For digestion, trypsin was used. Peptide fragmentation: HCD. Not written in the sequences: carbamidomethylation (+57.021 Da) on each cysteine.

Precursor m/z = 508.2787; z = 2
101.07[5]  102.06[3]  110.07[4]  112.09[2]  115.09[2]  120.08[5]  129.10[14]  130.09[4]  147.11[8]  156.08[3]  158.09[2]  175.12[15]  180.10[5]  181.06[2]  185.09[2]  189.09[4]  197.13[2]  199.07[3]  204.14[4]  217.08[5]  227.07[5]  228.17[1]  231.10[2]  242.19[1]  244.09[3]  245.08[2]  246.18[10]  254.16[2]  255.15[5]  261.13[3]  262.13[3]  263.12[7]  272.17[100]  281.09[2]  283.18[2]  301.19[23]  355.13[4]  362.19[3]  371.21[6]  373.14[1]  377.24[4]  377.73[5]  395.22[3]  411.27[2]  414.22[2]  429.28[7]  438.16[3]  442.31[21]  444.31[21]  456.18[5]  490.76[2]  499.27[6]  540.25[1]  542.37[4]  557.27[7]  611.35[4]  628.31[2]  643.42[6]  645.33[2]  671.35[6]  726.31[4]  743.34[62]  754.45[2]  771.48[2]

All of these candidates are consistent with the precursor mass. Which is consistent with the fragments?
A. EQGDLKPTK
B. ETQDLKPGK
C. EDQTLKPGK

Which one? C, EDQTLKPGK. A count of matched b and y ions gives 1 for A, 6 for B and 9 for C.

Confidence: high, 99%
Peaks accounted for: y1 = 147.11 | y2 = 204.14 | y3 = 301.19 | y4 = 429.28 | y5 = 542.37 | y6 = 643.42 | y7 = 771.48 | b2 = 245.08 | b3 = 373.14 | y1-H2O = 129.10 | y1-NH3 = 130.09 | y3-H2O = 283.18 | y4-H2O = 411.27 | y7-NH3 = 754.45 | y7-H2O^2 = 377.24 | y7-NH3^2 = 377.73 | b2-H2O = 227.07 | b3-H2O = 355.13 | b4-H2O = 456.18 | a1 = 102.06 | a2 = 217.08 | parent-H2O^2 = 499.27 | imm(Q) = 101.07